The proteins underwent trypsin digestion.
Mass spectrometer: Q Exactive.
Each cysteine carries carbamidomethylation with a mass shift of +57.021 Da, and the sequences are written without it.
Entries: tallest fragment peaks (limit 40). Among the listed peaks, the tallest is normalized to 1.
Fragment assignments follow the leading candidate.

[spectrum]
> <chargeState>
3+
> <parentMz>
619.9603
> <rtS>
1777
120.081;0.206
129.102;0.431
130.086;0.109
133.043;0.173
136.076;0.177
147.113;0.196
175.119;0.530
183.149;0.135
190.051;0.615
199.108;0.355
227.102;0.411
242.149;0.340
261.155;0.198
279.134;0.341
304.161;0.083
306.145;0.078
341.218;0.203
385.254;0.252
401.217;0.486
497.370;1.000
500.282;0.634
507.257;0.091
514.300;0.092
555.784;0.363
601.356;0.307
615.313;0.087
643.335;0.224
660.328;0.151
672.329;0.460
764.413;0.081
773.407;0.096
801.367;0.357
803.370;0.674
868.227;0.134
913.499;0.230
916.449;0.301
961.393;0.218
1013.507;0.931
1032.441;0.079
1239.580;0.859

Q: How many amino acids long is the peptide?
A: Its length is 16 residues.

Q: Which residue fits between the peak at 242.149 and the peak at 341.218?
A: The spacing of 99.069 matches valine (V), whose residue mass is 99.068.

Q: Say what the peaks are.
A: 175.119 (y1 +R) | 304.161 (y2 +E) | 401.217 (y3 +P) | 500.282 (y4 +V) | 615.313 (y5 +D) | 672.329 (y6 +G) | 801.367 (y7 +E) | 1032.441 (y9 +AC) | 242.149 (b2 +IQ) | 341.218 (b3 +V) | 133.043 (immonium C(cam))

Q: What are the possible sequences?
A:
1. IQVLEDQACEGDVPER	secure

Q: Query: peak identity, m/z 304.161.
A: m/z: 304.161 | Ion: y2 | Description: the last 2 residues (ER), charge 1+

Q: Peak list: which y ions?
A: y1, y2, y3, y4, y5, y6, y7 and y9.